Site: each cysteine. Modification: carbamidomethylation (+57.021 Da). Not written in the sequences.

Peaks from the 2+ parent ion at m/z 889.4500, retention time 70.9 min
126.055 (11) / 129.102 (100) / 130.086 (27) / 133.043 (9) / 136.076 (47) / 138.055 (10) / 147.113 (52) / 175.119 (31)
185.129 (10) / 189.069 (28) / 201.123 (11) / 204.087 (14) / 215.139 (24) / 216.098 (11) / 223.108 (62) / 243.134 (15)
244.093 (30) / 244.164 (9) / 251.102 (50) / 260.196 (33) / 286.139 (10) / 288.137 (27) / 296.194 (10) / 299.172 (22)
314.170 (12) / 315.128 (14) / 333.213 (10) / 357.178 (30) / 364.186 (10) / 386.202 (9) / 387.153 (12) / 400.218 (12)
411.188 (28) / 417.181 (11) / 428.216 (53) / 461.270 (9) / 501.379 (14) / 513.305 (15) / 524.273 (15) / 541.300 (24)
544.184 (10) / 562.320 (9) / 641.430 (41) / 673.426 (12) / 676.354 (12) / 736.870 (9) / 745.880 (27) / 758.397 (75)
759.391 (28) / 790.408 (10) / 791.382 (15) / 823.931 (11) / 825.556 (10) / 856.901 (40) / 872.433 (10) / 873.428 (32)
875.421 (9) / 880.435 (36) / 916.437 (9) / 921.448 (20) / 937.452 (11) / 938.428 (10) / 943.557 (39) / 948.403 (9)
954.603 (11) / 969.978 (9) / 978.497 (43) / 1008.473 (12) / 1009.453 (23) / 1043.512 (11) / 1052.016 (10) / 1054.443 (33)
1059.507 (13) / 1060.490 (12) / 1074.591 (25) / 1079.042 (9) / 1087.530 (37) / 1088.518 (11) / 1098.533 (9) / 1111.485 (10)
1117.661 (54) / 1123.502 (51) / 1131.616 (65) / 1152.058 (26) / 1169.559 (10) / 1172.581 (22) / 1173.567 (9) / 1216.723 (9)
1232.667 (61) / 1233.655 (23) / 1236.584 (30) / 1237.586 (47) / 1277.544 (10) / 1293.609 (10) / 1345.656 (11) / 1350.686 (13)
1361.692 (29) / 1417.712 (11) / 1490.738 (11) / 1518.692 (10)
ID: MGVEETGMGNVGDKILK
Estimated probability: 0.90
Modified residues: none
Matched intensity: 29%
Bonds covered: 12 of 16
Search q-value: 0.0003
Observed mass: 1776.885 Da
Ion assignments: y(1)-18 = 129.102; y(1)-17 = 130.086; y(1) = 147.113; b(2) = 189.069; y(2) = 260.196; int(GVE) = 286.139; b(3) = 288.137; int(VGDK) = 400.218; b(4) = 417.181; y(4) = 501.379; y(6) = 673.426; y(14)-18^2 = 736.870; y(14)^2 = 745.880; y(16)^2 = 823.931; parent-18^2 = 880.435; y(9) = 943.557; y(10) = 1074.591; y(11) = 1131.616; y(12) = 1232.667; y(13) = 1361.692; y(14) = 1490.738; b(15) = 1518.692

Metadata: Digestion protease: trypsin.